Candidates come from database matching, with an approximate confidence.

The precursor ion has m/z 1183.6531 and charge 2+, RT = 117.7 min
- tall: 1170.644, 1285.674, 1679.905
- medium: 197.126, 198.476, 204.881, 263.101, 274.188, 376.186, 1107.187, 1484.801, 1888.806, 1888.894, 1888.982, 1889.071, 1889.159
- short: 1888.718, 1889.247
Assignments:
m/z 274.188: y2 +VR
m/z 1170.644: y11
m/z 1285.674: y12 +D
m/z 1679.905: y16
m/z 263.101: b2 +DF
m/z 376.186: b3 +L
m/z 197.126: PV internal
Hits:
- DFLTPLPVVVDGVIQSSPIDVR, very likely, 90%
Mods: none
Chemical formula: C108H176N26O33
Calculated monoisotopic mass: 2365.2893 Da
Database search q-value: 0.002
From protein: Actin-related protein 3 (SMACR_02441, A0A8S8ZND9)
Protein positions: 311-332
Cleavage: one end was not made by the enzyme
Residues whose order the peaks leave open: D1-F2, T4-L6, P7-V10, G12-D20, V21-R22

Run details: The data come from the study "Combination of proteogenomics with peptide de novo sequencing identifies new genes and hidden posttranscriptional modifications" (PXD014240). The sample derives from Sordaria macrospora. Experimental condition: strain: R19027 (wild type); genotype: wild type; genome: PRJNA391581; material: mycelium; time: 7 days; medium: BMM liquid medium; method: trypsin digestion, pH 8. Proteins were cut into peptides with trypsin.